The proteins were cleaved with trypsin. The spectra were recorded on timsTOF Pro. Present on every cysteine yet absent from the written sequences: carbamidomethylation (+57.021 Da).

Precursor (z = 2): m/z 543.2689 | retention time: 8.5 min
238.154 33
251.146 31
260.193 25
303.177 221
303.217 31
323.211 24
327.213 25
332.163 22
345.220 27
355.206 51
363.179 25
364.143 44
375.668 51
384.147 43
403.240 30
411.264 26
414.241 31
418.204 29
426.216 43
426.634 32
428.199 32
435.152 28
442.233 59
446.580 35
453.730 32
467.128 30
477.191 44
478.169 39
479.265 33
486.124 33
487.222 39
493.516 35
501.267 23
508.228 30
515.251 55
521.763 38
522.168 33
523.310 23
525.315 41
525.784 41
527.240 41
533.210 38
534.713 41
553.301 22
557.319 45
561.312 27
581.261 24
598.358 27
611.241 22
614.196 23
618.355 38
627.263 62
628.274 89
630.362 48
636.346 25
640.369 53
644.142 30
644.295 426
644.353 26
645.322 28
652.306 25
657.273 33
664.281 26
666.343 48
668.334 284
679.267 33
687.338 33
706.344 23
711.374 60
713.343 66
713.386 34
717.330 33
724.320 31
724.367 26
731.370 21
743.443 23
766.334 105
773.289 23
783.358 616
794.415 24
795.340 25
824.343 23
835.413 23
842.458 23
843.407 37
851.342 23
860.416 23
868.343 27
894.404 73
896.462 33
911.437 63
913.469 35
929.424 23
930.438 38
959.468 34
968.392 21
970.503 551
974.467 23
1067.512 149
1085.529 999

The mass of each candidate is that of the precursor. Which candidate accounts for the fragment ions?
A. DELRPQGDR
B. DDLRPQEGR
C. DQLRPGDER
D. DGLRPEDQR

Candidate D, DGLRPEDQR.

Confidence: 98%
Marked peaks:
- y2, 303.177
- y3, 418.204
- y5, 644.295
- y7, 913.469
- y8, 970.503
- b4, 442.233
- b6, 668.334
- b7, 783.358
- b8, 911.437
- y5-17, 627.263
- y7-17, 896.462
- b7-17, 766.334
- b8-17, 894.404
- parent, 1085.529
- internal GLR, 327.213